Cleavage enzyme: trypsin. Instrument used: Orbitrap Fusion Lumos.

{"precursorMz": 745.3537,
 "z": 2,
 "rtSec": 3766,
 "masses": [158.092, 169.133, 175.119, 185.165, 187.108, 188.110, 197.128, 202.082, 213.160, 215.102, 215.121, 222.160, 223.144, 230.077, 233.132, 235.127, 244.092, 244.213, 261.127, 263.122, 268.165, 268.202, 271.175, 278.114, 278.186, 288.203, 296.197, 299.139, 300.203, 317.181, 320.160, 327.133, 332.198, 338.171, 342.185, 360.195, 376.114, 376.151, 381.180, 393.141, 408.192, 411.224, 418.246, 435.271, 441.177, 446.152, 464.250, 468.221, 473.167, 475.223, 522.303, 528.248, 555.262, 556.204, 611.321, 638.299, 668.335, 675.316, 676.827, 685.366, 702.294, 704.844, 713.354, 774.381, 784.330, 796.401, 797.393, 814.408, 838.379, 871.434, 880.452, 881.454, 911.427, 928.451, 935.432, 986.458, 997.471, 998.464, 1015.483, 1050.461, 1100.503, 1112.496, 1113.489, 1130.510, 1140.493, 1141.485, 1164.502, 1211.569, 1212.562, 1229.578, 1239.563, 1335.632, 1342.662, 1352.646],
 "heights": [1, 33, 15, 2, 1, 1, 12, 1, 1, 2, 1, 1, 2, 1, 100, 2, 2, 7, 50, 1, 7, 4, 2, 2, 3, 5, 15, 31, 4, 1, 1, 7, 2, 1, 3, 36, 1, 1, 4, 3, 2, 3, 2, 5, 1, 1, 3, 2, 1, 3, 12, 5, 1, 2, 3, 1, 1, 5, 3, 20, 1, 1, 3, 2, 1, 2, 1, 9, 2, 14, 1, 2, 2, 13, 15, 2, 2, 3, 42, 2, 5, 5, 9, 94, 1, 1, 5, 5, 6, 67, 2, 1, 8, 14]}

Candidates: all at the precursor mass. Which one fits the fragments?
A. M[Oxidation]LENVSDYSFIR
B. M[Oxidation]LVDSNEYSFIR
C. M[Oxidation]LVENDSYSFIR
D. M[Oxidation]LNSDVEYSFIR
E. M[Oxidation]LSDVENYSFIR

The answer is B.

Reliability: very high
Peak annotations: 158.092 = y1-NH3; 175.119 = y1; 185.165 = int LV-CO; 187.108 = int VD-CO; 197.128 = b2-CH4SO; 202.082 = int SN; 213.160 = int LV; 215.102 = int VD; 233.132 = a2; 244.092 = int NE; 261.127 = b2; 271.175 = y2-NH3; 288.203 = y2; 296.197 = b3-CH4SO; 332.198 = a3; 342.185 = b3-H2O; 360.195 = b3; 411.224 = b4-CH4SO; 418.246 = y3-NH3; 435.271 = y3; 446.152 = int DSNE; 475.223 = b4; 522.303 = y4; 668.335 = y5-NH3; 685.366 = y5; 713.354 = parent-CH4SO++; 796.401 = y6-H2O; 814.408 = y6; 911.427 = y7-NH3; 928.451 = y7; 997.471 = y8-H2O; 998.464 = y8-NH3; 1015.483 = y8; 1112.496 = y9-H2O; 1113.489 = y9-NH3; 1130.510 = y9; 1211.569 = y10-H2O; 1212.562 = y10-NH3; 1229.578 = y10; 1342.662 = y11
Looks chimeric with: YYNDPYFFM[Oxidation]SK, 2+, precursor 745.82. Ions: 327.133 = b2; 381.180 = y3; 441.177 = b3; 528.248 = y4; 556.204 = b4; 675.316 = y5; 838.379 = y6; 935.432 = y7; 1050.461 = y8; 1164.502 = y9